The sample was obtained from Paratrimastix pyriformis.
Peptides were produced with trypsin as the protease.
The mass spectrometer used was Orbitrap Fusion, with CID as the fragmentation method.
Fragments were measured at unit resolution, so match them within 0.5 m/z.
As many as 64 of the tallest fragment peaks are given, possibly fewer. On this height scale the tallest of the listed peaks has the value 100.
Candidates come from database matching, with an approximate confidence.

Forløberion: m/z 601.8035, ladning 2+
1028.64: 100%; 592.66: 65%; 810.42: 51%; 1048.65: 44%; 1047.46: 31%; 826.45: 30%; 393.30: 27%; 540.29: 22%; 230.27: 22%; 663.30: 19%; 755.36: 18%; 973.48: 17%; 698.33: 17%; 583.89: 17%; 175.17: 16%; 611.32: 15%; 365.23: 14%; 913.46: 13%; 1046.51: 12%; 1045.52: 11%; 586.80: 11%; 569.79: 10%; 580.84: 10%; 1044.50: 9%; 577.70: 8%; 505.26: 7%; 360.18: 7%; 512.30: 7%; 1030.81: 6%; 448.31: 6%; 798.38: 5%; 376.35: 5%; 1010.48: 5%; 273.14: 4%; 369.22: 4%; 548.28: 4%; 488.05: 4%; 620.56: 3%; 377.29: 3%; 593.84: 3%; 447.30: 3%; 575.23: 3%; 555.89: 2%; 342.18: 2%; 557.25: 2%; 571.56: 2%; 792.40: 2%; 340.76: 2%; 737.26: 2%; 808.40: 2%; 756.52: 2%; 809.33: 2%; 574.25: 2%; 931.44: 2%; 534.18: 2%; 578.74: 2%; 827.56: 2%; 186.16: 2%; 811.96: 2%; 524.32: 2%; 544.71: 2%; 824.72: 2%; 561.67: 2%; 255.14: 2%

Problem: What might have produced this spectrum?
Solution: [+229.1629]-YFASGASDR (99%)

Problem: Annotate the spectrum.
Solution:
b8	1028.64
prec-H2O++	592.66
y8	810.42
b6	826.45
b1	393.30
b2	540.29
y7	663.30
b5	755.36
b4	698.33
y1	175.17
b3	611.32
a1	365.23
b7	913.46
y5	505.26
y3-NH3	360.18
a2	512.30
y4	448.31
b8-H2O	1010.48
y2-NH3	273.14
y6-NH3	575.23
y8-H2O	792.40
b6-H2O	808.40
b5 isotope	756.52
y6-H2O	574.25
b6 isotope	827.56

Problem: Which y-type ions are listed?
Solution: y1, y4, y5, y7 and y8.